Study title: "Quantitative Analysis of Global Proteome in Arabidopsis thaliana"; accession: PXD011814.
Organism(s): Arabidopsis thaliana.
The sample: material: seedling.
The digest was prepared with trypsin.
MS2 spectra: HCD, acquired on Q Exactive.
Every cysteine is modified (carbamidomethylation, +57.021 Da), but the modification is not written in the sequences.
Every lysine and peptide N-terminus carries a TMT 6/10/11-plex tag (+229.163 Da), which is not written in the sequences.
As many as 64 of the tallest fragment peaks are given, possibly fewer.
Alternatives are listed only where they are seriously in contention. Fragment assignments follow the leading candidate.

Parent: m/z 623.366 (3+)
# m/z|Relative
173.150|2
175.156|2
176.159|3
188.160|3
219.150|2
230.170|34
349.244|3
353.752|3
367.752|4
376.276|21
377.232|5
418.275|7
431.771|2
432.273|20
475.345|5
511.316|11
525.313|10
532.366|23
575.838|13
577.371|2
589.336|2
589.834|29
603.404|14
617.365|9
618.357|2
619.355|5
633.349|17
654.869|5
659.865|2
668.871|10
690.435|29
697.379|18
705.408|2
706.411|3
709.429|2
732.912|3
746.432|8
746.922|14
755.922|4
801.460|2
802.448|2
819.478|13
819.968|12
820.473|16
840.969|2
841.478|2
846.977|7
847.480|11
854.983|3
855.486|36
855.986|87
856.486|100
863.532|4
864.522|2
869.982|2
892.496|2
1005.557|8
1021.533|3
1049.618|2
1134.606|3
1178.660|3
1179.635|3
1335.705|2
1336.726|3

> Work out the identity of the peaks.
{"376.28": "y(1)", "475.35": "y(2)", "532.37": "y(3)", "603.40": "y(4)", "690.44": "y(5)", "819.48": "y(6)", "1005.56": "y(7)", "1134.61": "y(8)", "746.43": "y(9)++", "367.75": "b(2)++", "863.53": "b(3)", "432.27": "b(3)++", "1049.62": "b(4)", "525.31": "b(4)++", "1178.66": "b(5)", "589.83": "b(5)++", "633.35": "b(6)++", "1336.73": "b(7)", "668.87": "b(7)++", "697.38": "b(8)++", "801.46": "y(6)-H2O", "802.45": "y(6)-NH3", "659.87": "b(7)-H2O++", "349.24": "a(1)", "617.37": "parent-H2O+++", "230.17": "cleaved tag"}

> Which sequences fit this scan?
FKEWESAGVK [99%]